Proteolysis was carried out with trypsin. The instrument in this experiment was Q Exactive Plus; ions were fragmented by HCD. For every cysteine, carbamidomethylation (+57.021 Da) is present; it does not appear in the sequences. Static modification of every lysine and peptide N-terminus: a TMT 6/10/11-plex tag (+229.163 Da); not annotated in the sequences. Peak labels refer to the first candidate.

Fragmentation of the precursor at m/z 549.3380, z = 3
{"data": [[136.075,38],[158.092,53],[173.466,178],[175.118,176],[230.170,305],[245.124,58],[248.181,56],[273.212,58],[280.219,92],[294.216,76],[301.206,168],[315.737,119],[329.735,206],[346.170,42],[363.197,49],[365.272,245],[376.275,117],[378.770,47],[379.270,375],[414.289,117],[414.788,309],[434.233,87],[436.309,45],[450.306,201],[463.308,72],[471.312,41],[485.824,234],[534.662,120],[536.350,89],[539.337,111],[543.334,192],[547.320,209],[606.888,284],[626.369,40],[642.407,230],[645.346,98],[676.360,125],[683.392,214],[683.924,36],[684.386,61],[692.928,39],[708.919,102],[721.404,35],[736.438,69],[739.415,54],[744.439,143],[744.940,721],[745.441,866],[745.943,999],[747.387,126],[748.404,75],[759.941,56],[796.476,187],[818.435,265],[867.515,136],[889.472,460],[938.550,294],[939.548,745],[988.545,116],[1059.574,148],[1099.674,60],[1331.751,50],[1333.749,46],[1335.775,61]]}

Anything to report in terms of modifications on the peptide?
Modifications to report: none.

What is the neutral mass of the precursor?
Applying (m/z − 1.00728) × 3 yields 1644.992 Da.

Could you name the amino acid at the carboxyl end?
Residue: arginine (R).

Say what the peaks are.
| m/z | ion |
|---|---|
| 158.09 | y1-NH3 |
| 175.12 | y1 |
| 230.17 | whole tag |
| 245.12 | y2-NH3 |
| 294.22 | b1++ |
| 329.74 | b2++ |
| 346.17 | y3-NH3 |
| 363.20 | y3 |
| 379.27 | b3++ |
| 414.79 | b4++ |
| 434.23 | y4 |
| 450.31 | b5++ |
| 485.82 | b6++ |
| 543.33 | parent-H2O+++ |
| 547.32 | y5 |
| 606.89 | b8++ |
| 642.41 | b9++ |
| 676.36 | y6 |
| 683.92 | b10-H2O++ |
| 692.93 | b10++ |
| 736.44 | b11++ |
| 818.44 | y8 |
| 889.47 | y9 |
| 988.55 | y10 |
| 1059.57 | y11 |
| 1099.67 | b7 |

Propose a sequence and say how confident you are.
KAVAAAEIATSR
Probability: 99%

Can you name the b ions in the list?
b1, b2, b3, b4, b5, b6, b7, b8, b9, b10 and b11.